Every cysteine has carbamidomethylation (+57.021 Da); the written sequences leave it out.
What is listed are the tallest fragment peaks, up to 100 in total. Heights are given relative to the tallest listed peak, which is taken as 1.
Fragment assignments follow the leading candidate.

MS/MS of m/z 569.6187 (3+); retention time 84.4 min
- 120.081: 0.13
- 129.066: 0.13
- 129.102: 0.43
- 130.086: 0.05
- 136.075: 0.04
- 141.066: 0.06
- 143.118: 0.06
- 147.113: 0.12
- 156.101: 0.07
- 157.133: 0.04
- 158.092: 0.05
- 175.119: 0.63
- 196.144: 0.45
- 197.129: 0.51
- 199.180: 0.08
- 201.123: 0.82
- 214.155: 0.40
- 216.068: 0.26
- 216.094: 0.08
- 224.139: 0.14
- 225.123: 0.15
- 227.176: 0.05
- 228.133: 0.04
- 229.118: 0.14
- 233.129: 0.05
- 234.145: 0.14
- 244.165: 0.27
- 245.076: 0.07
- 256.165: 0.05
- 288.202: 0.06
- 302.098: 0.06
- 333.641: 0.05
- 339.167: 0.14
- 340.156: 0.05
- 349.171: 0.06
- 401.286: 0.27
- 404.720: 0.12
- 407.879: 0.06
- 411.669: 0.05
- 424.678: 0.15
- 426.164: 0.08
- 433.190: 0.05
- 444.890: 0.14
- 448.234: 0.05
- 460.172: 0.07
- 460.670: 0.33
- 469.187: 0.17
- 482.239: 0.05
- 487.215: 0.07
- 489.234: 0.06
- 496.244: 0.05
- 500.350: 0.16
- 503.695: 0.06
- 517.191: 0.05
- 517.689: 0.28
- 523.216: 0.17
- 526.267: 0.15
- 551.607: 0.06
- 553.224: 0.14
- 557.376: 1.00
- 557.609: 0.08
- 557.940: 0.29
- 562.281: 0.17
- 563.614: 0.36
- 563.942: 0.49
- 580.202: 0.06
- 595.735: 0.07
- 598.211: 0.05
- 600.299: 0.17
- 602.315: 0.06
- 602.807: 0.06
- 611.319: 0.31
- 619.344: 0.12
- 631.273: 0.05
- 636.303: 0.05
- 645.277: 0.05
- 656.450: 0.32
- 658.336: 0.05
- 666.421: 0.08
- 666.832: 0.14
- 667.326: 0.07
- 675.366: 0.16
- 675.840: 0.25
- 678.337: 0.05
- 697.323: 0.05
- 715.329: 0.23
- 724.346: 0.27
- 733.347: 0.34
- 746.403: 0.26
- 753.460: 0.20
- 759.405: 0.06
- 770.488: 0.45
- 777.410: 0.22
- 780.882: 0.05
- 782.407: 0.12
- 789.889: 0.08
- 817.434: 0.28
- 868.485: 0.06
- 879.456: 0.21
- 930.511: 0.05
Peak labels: 557.376 -> y5+, 201.123 -> int. LD-CO, 175.119 -> y1+, 563.942 -> parent-NH3+++, 770.488 -> y7+, 214.155 -> a2+, 563.614 -> parent-H2O+++, 733.347 -> y14++, 656.450 -> y6+, 611.319 -> y12++, 724.346 -> y14-H2O++, 401.286 -> y3+, 675.840 -> y13++, 753.460 -> y7-NH3+, 469.187 -> b4-NH3+, 500.350 -> y4+, 526.267 -> y10++, 225.123 -> b2-NH3+, 339.167 -> b3-H2O+, 666.832 -> y13-H2O++, 229.118 -> int. LD, 224.139 -> b2-H2O+, 129.066 -> int. AG, 199.180 -> int. LL-CO, 789.889 -> y15++, 667.326 -> y13-NH3++, 245.076 -> int. DE, 288.202 -> y2+, 602.315 -> y12-H2O++, 489.234 -> y14+++, 602.807 -> y12-NH3++, 302.098 -> int. DEG, 780.882 -> y15-H2O++, 256.165 -> int. VGV, 158.092 -> y1-NH3+, 482.239 -> y9-NH3++, 340.156 -> b3-NH3+, 227.176 -> int. LL
Rank 1: QLDEGIAGDNVGVLLR plus a calcium ion in place of two protons (+37.947 Da), site not determined
How sure: high
From protein: Elongation factor Tu (tuf, P72483); Location: 269-284; Measured neutral mass: 1705.834 Da

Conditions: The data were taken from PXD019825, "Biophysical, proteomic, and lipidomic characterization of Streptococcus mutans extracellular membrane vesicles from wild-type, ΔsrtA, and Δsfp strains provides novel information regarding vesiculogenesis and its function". Derived from Streptococcus mutans serotype C. Experimental condition: material: cytoplasmic membrane; medium: Terleckyj defined medium; genotype: sfp deletion. The protease here was trypsin. Source instrument: Q Exactive HF.